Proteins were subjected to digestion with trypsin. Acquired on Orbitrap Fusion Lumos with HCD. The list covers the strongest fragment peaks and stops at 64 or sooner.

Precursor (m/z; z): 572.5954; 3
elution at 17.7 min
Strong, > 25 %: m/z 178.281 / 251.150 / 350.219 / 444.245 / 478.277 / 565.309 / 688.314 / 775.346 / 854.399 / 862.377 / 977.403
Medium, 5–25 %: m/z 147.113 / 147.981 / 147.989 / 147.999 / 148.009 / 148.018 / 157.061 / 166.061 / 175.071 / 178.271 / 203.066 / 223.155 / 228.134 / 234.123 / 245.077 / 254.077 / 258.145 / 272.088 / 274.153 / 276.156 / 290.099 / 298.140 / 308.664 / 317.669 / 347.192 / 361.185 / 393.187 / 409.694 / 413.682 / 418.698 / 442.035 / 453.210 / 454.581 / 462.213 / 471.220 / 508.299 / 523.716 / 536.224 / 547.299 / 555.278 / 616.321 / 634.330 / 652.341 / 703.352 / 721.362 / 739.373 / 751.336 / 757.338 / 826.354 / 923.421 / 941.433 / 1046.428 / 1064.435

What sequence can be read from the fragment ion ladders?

Precursor neutral mass is 1714.764 Da (m/z 572.5954, charge state 3+).

y ions in order from the C-terminus, measured from water plus a proton (19.018):
y1 147.113: +128.095 = K
y2 276.156: +129.043 = E
y3 347.192: +71.036 = A
y4 444.245: +97.053 = P
y6 688.314: +244.069 = a gap (could be D + E, or M(+15.99) + P, in either order)
y7 775.346: +87.032 = S
y8 862.377: +87.031 = S
y9 977.403: +115.026 = D
y10 1064.435: +87.032 = S
From the last y ion up to MH+: 651.34 = a gap (residues unknown)

Stepping through the b ions from the N-terminus, beginning from a proton (1.007):
b2 251.150: +250.143 = a gap (could be H + L/I, in either order)
b3 350.219: +99.069 = V
b4 478.277: +128.058 = Q
b5 565.309: +87.032 = S
b6 652.341: +87.032 = S
b7 739.373: +87.032 = S
b8 854.399: +115.026 = D
b9 941.433: +87.034 = S

Sequence with mass gaps: [gap 250.143]VQSSSDSS[gap 244.069]PAEK.

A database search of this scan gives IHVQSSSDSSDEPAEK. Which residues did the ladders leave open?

IH weighs 250.143, for the gap of 250.143.
DE weighs 244.070, for the gap of 244.069.
Its calculated mass is 1714.765 Da, and the precursor gives 1714.764.

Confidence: 0.99
Peak assignments:
y4 444.25
y6 688.31
y7 775.35
y8 862.38
b8 854.40
b4 478.28
b3 350.22
b2 251.15
b5 565.31
y9 977.40
internal-SD 203.07
b6 652.34
b6-18 634.33
b5-18 547.30
y5-18 555.28
b7-18 721.36
b9-18 923.42
internal-SS 175.07
internal-EPA 298.14
y1 147.11
y10 1064.44
b7-18^2+ 361.19
y2 276.16
b6-18^2+ 317.67
internal-SS-18 157.06
internal-SSD-18 272.09
internal-DE 245.08
internal-SSD 290.10
y3 347.19
b7 739.37
internal-VQ 228.13
y10-18 1046.43
b9^2+ 471.22
b9 941.43
y2-18 258.15
a2 223.16
b5-18^2+ 274.15
b8-18^2+ 418.70
y10-18^2+ 523.72
b9-18^2+ 462.21
y7-18 757.34